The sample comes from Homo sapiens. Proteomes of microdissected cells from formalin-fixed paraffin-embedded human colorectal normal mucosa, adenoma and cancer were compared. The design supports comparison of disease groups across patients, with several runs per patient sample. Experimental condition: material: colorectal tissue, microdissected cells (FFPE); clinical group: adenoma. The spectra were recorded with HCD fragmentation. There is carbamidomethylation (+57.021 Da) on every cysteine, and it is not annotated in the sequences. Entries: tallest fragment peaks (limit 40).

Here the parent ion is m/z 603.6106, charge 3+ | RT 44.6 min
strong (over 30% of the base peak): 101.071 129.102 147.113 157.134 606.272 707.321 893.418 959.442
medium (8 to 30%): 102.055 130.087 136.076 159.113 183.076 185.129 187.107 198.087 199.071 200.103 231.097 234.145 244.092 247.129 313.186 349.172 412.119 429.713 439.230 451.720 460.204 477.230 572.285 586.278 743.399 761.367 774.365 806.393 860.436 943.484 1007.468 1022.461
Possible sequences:
  ALQSGN[Deamidated]SQESVTEQDSK (low, 60%)
  ALQSGNSQ[Deamidated]ESVTEQDSK (low, 40%)
Precursor neutral mass: 1807.810 Da
Explained peaks for the first candidate: y6 = 707.321, a2 = 157.134, y8 = 893.418, y1-H2O = 129.102, imm. Q = 101.071, y5 = 606.272, y1 = 147.113, b2 = 185.129, y7 = 806.393, y2 = 234.145, y3 = 349.172, y4 = 477.230, imm. E = 102.055, y1-NH3 = 130.087, SV-CO internal = 159.113, b5-H2O = 439.230, QD internal = 244.092, b3 = 313.186, y9 = 1022.461, y4-NH3 = 460.204, TE internal = 231.097, SV internal = 187.107